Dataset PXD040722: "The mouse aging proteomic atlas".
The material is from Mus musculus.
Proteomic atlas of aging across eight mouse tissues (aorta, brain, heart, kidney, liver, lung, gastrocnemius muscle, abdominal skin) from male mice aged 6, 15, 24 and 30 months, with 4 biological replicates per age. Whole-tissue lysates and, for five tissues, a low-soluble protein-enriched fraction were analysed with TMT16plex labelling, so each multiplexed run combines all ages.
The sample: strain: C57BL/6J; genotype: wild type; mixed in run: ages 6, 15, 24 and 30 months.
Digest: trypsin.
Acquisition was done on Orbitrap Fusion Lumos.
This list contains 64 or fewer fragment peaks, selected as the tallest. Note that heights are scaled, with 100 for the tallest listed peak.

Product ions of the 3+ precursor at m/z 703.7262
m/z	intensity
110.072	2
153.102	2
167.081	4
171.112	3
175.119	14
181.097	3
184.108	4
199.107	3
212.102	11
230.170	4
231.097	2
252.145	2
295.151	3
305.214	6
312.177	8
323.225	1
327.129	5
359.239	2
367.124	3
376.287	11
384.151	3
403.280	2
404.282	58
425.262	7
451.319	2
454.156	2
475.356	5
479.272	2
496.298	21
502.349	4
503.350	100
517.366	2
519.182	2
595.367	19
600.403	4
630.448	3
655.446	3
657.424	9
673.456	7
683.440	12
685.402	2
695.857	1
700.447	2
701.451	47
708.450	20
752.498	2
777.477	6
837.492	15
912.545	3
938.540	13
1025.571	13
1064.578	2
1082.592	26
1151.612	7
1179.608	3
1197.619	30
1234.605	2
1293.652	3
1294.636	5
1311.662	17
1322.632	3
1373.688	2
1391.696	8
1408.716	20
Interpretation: [TMTpro]-VVPTPNN[Deamidated]GSTELVALHR
Reliability: 0.99
Modified residues: a TMTpro tag on the N-terminus and deamidation on N7 | Molecular formula: C86[13C]7H154N24[15N]2O29 | Monoisotopic mass: 2108.1551 Da | Mass error: +0.8 ppm | Share of listed intensity explained: 88% | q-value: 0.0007 | Neutral mass: 2108.157 Da | Order taken from the database: none
What each peak is:
110.072 Imm-H
171.112 VA internal
175.119 y1
181.097 PT-18 internal
184.108 PN-28 internal
199.107 PT internal
212.102 PN internal
231.097 TE internal
295.151 y2-17
305.214 cleaved tag
312.177 y2
327.129 PNN[Deamidated] internal
376.287 a1
384.151 PNN[Deamidated]G internal
404.282 b1
425.262 y3
475.356 a2
479.272 y4-17
496.298 y4
503.350 b2
595.367 y5
600.403 b3
673.456 a4
683.440 b4-18
695.857 y13-18^2
701.451 b4
708.450 y6
837.492 y7
912.545 b6
938.540 y8
1025.571 y9
1064.578 y10-18
1082.592 y10
1179.608 y11-18
1197.619 y11
1293.652 y12-18
1294.636 y12-17
1311.662 y12
1391.696 y13-17
1408.716 y13